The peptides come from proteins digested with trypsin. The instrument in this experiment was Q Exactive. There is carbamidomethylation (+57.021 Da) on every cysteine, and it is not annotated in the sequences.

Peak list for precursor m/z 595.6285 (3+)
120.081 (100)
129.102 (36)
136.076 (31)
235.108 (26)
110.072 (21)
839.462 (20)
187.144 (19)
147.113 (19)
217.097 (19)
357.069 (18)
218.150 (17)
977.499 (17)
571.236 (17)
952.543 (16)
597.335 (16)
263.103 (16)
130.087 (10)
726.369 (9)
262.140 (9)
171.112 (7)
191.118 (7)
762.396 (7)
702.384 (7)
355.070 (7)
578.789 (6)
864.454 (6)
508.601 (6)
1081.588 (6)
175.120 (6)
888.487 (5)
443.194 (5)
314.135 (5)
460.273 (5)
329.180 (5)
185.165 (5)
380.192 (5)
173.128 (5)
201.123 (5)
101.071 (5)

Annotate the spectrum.
147.113 y1 +K; 218.150 y2 +A; 460.273 y4 +LE; 597.335 y5 +H; 839.462 y7 +IE; 952.543 y8 +L; 1081.588 y9 +E; 263.103 b2 +FD; 129.102 y1-H2O; 130.087 y1-NH3; 201.123 y2-NH3; 329.180 y3-H2O; 443.194 b4-H2O; 235.108 a2; 314.135 int(DPT); 380.192 int(IEH); 571.236 int(PTDQE); 101.071 imm Q; 110.072 imm H; 120.081 imm F

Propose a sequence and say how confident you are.
FDPTDQELIEHLEAK (prob. 0.99)

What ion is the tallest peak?
What appears at m/z 120.081 is imm F, namely the immonium ion of phenylalanine.